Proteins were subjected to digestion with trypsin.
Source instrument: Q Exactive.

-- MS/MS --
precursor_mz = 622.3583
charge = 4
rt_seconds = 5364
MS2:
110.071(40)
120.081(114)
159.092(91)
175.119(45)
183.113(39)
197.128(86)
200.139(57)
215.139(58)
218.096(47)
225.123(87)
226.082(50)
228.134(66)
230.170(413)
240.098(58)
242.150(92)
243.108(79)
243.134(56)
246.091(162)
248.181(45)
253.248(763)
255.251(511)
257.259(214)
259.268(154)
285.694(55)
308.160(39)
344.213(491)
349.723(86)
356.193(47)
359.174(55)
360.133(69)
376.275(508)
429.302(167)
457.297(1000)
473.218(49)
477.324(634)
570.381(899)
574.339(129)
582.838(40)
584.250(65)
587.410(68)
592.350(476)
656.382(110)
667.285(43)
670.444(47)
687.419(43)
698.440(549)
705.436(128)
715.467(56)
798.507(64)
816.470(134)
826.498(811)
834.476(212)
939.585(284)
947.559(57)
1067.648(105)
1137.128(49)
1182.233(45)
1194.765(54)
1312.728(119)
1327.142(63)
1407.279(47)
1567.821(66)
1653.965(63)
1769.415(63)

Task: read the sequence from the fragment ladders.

The precursor ion (m/z 622.3583, charge 4+) has a neutral mass of 2485.404 Da.

y series, reading in from the C-terminus, initial value water plus a proton (19.018):
y1 376.275: +357.257 = K(+229.16)
y2 477.324: +101.049 = T
y3 592.350: +115.026 = D
y4 705.436: +113.086 = L/I
y5 834.476: +129.040 = E
y6 947.559: +113.083 = L/I
End of the y ladder to MH+: 1538.85 = a gap, left open

b series from the N-terminal end, starting value H+ (1.007):
b1 344.213: +343.206 = N with the terminal +229.16
b2 457.297: +113.084 = L/I
b3 570.381: +113.084 = L/I
b4 698.440: +128.059 = Q
b5 826.498: +128.058 = Q
b6 939.585: +113.087 = L/I
b7 1067.648: +128.063 = Q
b9 1312.728: +245.080 = a gap that fits M + N (order open)

Given the precursor mass, the b ion at 1312.728 and the y ion at 947.559 break bonds that are 227.13 apart: a gap that fits A + R, or L/I + N, or Q + V (order open)

Together the steps give [TMT6plex]-NLLQQLQ[245.080][227.13]LELDTK[TMT6plex], with each open stretch written as its mass. Each L may be isoleucine.

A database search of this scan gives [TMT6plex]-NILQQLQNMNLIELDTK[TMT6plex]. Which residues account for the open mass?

NM accounts for the 245.080 gap (calc. 245.083).
NL accounts for the 227.13 gap (calc. 227.127).
Calculated mass 2485.398 Da; observed 2485.404 Da.

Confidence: almost certain
Assignments:
y1: 376.275
y2: 477.324
y3: 592.350
y4: 705.436
y5: 834.476
y6: 947.559
b1: 344.213
b2: 457.297
b3: 570.381
b4: 698.440
b5: 826.498
b6: 939.585
b7: 1067.648
b9: 1312.728
y3-H2O: 574.339
y4-H2O: 687.419
y5-H2O: 816.470
a2: 429.302
a4: 670.444
a5: 798.507
NL-CO internal: 200.139
IE-CO internal: 215.139
NM-CO internal: 218.096
IE-H2O internal: 225.123
NL internal: 228.134
LQ internal: 242.150
QN internal: 243.108
IE internal: 243.134
NM internal: 246.091
LQN internal: 356.193
MNL internal: 359.174
NMN internal: 360.133
NMNL internal: 473.218
whole tag: 230.170